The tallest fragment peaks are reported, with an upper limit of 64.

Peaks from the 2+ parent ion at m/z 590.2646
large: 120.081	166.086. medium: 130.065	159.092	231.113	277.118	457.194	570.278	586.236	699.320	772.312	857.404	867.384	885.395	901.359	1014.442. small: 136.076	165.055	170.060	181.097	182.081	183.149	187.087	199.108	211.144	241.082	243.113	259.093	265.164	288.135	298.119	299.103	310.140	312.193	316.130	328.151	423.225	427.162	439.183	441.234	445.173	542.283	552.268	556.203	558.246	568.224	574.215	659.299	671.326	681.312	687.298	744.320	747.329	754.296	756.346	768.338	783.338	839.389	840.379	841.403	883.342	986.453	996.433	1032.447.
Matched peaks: 166.086: y1 +F, 211.144: b2 +LP, 312.193: b3 +T, 441.234: b4 +E, 570.278: b5 +E, 699.320: b6 +E, 885.395: b7 +W, 1014.442: b8 +E, 277.118: y2-H2O, 423.225: b4-H2O, 552.268: b5-H2O, 681.312: b6-H2O, 867.384: b7-H2O, 996.433: b8-H2O, 183.149: a2, 542.283: a5, 671.326: a6, 857.404: a7, 986.453: a8, 181.097: int. PT-H2O, 199.108: int. PT, 241.082: int. EE-H2O, 259.093: int. EE, 288.135: int. EW-CO, 298.119: int. EW-H2O, 310.140: int. PTE-H2O, 316.130: int. EW, 328.151: int. PTE, 427.162: int. EEW-H2O, 445.173: int. EEW, 457.194: int. PTEE, 574.215: int. EEEW, 586.236: int. PTEEE, 772.312: int. PTEEEW, 120.081: immonium F, 159.092: immonium W
Call: LPTEEEWEF
Match probability: 98%
Modified residues: none; Formula: C55H74N10O19; Precursor mass error: +1.3 ppm; Protein match: Inactive C-alpha-formylglycine-generating enzyme 2 (SUMF2, Q8NBJ7); Species: Homo sapiens; Observed mass: 1178.515 Da; Residues the ladder does not order: L1-P2

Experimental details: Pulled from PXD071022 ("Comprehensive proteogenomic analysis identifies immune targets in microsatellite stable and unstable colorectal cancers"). The sample is from Homo sapiens. Conditions of this sample: material: primary tumor tissue (rectum); clinical group: rectum adenocarcinoma; extract: HLA class I peptides (W6/32 immunoprecipitation). There was no protease digestion in this experiment. Instrument = Orbitrap Ascend.